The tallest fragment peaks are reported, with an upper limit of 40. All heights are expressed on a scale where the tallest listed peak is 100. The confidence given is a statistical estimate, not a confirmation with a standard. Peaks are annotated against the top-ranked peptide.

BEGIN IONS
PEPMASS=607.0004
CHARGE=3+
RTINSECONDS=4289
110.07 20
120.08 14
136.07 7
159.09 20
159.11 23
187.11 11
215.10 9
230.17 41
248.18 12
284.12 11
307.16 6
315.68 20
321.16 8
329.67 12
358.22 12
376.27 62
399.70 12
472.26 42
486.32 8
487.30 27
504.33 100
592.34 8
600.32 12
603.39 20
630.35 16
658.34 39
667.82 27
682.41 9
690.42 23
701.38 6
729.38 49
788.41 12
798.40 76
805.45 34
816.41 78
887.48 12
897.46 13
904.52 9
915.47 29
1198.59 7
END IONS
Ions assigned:
* 159.09 = imm. W
* 159.11 = int. SV-28
* 187.11 = int. SV
* 215.10 = int. VD
* 230.17 = tag ion
* 358.22 = b1
* 376.27 = y1
* 472.26 = b2
* 486.32 = y2-18
* 487.30 = y2-17
* 504.33 = y2
* 603.39 = y3
* 630.35 = a3
* 658.34 = b3
* 690.42 = y4
* 701.38 = a4
* 729.38 = b4
* 788.41 = a5
* 798.40 = b5-18
* 805.45 = y5
* 816.41 = b5
* 887.48 = a6
* 897.46 = b6-18
* 904.52 = y6
* 915.47 = b6
* 1198.59 = b9-18
Interpretation: [+229.1629]-QNWASVVDSVQK[+229.1629] [99%]
PTMs: a TMT 6/10/11-plex tag on the N-terminus and a TMT 6/10/11-plex tag on K12
Theoretical neutral mass: 1818.0041 Da
Precursor error: -13.6 ppm
Intensity explained: 81%
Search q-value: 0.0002
Protein's organism: Mus musculus
Precursor neutral mass: 1817.979 Da
Order not shown by the fragments: none

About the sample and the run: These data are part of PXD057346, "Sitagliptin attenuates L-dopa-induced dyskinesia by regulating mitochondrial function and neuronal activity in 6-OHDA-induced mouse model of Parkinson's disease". In terms of species, the sample is from Mus musculus. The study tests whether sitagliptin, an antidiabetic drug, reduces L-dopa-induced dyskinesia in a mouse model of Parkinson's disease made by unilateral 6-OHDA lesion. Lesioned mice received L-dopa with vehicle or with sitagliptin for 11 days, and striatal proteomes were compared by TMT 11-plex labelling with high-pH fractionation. Recorded for this sample: run type: fraction series; material: striatum; mixed conditions: vehicle + L-dopa and sitagliptin + L-dopa; fraction: fraction 07. The protease used was trypsin. Acquisition details: instrument Orbitrap Exploris 240, fragmentation HCD.